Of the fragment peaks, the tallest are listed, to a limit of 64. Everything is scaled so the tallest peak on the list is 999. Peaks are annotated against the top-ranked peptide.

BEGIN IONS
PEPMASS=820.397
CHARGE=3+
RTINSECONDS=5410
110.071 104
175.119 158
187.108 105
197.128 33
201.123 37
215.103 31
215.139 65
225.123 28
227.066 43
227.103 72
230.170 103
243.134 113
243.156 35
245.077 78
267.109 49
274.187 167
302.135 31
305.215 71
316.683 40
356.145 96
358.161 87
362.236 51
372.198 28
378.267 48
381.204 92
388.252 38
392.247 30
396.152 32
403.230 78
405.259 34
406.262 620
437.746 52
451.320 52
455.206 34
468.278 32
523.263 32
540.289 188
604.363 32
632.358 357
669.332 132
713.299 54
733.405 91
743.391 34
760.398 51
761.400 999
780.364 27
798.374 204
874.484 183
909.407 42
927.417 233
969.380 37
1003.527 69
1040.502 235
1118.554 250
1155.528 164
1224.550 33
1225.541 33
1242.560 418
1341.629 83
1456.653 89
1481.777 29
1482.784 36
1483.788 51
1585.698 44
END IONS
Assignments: y1+ (175.119); y2+ (274.187); y3+ (403.230); y4+ (540.289); y5+ (669.332); y6+ (798.374); y7+ (927.417); y8+ (1040.502); y9+ (1155.528); y10+ (1242.560); y11+ (1341.629); y12+ (1456.653); y13+ (1585.698); b1+ (406.262); b3+ (632.358); b4+ (761.400); b5+ (874.484); b6+ (1003.527); b7+ (1118.554); y4-NH3+ (523.263); y6-H2O+ (780.364); y7-H2O+ (909.407); y7-H2O++ (455.206); y10-H2O+ (1224.550); y10-NH3+ (1225.541); b4-H2O+ (743.391); a1+ (378.267); a3+ (604.363); a4+ (733.405); internal-VS (187.108); internal-DV (215.103); internal-EL-CO (215.139); internal-EL-H2O (225.123); internal-ED-H2O (227.066); internal-PE (227.103); internal-EL (243.134); internal-ED (245.077); internal-EH (267.109); internal-DVS (302.135); internal-PEE (356.145); internal-LED (358.161); internal-EEH (396.152); internal-PEELED (713.299); Imm-H (110.071); whole tag (305.215)
Suggested sequence: [TMTpro]-TPEELEDVSDLEEEHEVR
How sure: confident
Other candidates: -
Elemental formula: C97[13C]7H164N24[15N]2O42; Monoisotopic mass: 2458.1672 Da; Bond coverage: 16 of 17; Protein match: Catenin alpha-3 (CTNNA3, Q9UI47); Residues: 629-646; Protein's organism: Homo sapiens

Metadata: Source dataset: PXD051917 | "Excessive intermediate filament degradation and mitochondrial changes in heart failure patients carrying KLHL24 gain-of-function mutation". organism=Homo sapiens. The digestion used trypsin. Tandem mass spectra were obtained on Orbitrap Exploris 480 by means of HCD fragmentation.